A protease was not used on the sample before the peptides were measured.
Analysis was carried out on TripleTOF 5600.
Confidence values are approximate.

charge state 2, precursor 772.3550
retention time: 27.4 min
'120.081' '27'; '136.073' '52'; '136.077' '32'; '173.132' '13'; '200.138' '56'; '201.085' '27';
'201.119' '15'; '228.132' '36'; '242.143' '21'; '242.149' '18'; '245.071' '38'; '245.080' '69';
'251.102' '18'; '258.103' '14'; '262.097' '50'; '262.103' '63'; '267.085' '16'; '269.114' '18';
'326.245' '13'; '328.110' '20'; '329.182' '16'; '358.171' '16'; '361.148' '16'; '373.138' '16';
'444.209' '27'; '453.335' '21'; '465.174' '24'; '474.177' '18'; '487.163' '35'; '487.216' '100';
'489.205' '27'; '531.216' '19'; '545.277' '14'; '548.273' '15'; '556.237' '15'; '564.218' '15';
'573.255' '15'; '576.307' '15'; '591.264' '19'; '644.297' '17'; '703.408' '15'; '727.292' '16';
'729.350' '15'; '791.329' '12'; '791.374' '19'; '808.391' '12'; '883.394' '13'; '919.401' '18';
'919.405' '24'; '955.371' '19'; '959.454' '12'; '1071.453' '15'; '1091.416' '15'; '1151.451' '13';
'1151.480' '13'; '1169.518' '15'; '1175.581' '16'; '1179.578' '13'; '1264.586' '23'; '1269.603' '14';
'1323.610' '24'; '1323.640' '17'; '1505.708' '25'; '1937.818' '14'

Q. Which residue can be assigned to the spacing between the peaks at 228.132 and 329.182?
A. Spacing 101.050 -> threonine (T), residue mass 101.048.

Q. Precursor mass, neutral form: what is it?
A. Evaluating 2 × (m/z − 1.00728) gives 1542.695 Da.

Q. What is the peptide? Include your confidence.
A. NLTDFAEQYSIQD
Match confidence: 99%

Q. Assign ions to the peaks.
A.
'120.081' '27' imm F; '136.073' '52' ?; '136.077' '32' imm Y; '173.132' '13' ?; '200.138' '56' a2; '201.085' '27' ?;
'201.119' '15' ?; '228.132' '36' b2; '242.143' '21' ?; '242.149' '18' ?; '245.071' '38' ?; '245.080' '69' y2-NH3;
'251.102' '18' ?; '258.103' '14' ?; '262.097' '50' ?; '262.103' '63' y2; '267.085' '16' ?; '269.114' '18' ?;
'326.245' '13' ?; '328.110' '20' ?; '329.182' '16' b3; '358.171' '16' ?; '361.148' '16' ?; '373.138' '16' ?;
'444.209' '27' b4; '453.335' '21' ?; '465.174' '24' ?; '474.177' '18' ?; '487.163' '35' ?; '487.216' '100' ?;
'489.205' '27' ?; '531.216' '19' ?; '545.277' '14' ?; '548.273' '15' ?; '556.237' '15' ?; '564.218' '15' ?;
'573.255' '15' ?; '576.307' '15' ?; '591.264' '19' ?; '644.297' '17' b6-H2O; '703.408' '15' ?; '727.292' '16' ?;
'729.350' '15' ?; '791.329' '12' ?; '791.374' '19' ?; '808.391' '12' ?; '883.394' '13' ?; '919.401' '18' ?;
'919.405' '24' b8; '955.371' '19' ?; '959.454' '12' ?; '1071.453' '15' ?; '1091.416' '15' ?; '1151.451' '13' ?;
'1151.480' '13' b10-H2O; '1169.518' '15' b10; '1175.581' '16' ?; '1179.578' '13' ?; '1264.586' '23' b11-H2O; '1269.603' '14' ?;
'1323.610' '24' ?; '1323.640' '17' ?; '1505.708' '25' ?; '1937.818' '14' ?

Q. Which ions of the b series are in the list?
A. b2, b3, b4, b8 and b10.

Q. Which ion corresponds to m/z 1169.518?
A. m/z 1169.518 corresponds to b10, i.e. the first 10 residues (NLTDFAEQYS), charge 1+.

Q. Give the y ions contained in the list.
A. y2.

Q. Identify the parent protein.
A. Apolipoprotein B-100 (APOB, P04114), residues 2560 to 2572.